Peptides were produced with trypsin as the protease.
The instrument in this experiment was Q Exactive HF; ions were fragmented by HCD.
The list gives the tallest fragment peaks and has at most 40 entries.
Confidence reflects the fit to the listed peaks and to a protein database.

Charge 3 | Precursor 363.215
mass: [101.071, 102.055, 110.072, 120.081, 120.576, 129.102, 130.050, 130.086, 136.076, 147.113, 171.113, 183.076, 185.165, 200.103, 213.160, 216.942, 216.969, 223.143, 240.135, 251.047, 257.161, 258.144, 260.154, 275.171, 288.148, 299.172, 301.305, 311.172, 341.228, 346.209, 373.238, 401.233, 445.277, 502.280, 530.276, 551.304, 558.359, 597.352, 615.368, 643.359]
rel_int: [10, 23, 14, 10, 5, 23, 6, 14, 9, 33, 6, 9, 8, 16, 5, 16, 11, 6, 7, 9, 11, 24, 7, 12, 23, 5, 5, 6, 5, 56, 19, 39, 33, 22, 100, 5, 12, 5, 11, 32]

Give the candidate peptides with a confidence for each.
RMLELVAQK - 99%

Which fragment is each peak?
147.113	y1 +K
275.171	y2 +Q
346.209	y3 +A
445.277	y4 +V
223.143	y4^2
558.359	y5 +L
288.148	b2 +RM
401.233	b3 +L
530.276	b4 +E
643.359	b5 +L
129.102	y1-18
130.086	y1-17
257.161	y2-18
258.144	y2-17
260.154	a2
373.238	a3
502.280	a4
615.368	a5
171.113	int. VA
185.165	int. LV-28
200.103	int. AQ
213.160	int. LV
299.172	int. VAQ
101.071	Imm-Q
102.055	Imm-E